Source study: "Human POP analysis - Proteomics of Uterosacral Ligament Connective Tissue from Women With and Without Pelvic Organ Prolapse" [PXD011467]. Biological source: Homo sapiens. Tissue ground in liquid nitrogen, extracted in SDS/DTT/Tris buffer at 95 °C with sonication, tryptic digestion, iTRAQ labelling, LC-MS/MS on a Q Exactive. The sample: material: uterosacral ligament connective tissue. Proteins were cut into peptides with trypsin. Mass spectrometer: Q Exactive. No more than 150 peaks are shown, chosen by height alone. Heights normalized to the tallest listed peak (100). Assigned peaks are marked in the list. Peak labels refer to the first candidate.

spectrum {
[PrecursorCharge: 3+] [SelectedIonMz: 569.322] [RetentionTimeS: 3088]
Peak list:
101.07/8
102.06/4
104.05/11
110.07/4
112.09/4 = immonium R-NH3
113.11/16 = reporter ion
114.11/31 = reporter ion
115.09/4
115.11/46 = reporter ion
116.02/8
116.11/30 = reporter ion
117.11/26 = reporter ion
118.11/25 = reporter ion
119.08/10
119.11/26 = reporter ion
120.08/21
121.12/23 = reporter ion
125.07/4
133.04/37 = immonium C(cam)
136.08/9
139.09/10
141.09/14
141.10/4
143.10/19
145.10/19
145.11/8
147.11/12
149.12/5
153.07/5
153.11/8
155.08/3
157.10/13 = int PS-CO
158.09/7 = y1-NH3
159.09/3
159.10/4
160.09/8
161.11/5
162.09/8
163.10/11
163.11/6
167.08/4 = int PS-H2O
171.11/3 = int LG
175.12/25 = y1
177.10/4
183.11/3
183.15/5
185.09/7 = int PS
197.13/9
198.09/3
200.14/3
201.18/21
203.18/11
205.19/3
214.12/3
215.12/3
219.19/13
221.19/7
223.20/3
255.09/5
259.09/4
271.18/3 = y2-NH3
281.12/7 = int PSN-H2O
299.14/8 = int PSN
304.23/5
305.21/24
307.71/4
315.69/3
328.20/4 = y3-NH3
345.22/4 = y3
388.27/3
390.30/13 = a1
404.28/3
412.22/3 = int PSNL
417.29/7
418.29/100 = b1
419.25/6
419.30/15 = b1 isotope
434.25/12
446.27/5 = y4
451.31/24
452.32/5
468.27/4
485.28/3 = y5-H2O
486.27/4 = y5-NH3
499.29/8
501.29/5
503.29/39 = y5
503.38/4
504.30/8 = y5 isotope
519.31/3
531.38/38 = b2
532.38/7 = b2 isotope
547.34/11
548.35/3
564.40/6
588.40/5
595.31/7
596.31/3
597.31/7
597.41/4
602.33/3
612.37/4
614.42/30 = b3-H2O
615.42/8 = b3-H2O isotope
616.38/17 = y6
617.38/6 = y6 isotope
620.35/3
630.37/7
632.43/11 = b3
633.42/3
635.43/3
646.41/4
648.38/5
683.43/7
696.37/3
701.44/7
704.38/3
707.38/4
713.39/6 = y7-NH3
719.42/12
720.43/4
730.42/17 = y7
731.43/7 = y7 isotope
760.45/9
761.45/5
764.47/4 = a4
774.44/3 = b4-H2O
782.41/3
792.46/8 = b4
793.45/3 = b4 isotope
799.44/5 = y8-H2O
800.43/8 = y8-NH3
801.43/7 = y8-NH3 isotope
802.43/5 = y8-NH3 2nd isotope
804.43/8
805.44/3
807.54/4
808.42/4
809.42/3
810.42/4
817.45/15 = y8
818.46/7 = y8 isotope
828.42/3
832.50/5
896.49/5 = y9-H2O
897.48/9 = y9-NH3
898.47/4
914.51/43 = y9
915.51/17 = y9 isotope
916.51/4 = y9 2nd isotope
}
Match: (itraq8)-ILTC(cam)PSNLGTGLR
ID confidence: 0.99
Formula: C66[13C]7H128N21[15N]O22S | Theoretical neutral mass: 1704.9499 Da | Backbone bonds with an ion: 11 of 12 | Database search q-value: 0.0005 | Precursor neutral mass: 1704.944 Da | Peptide ends: one end was not made by the enzyme | Stretches of unproven order: G11-L12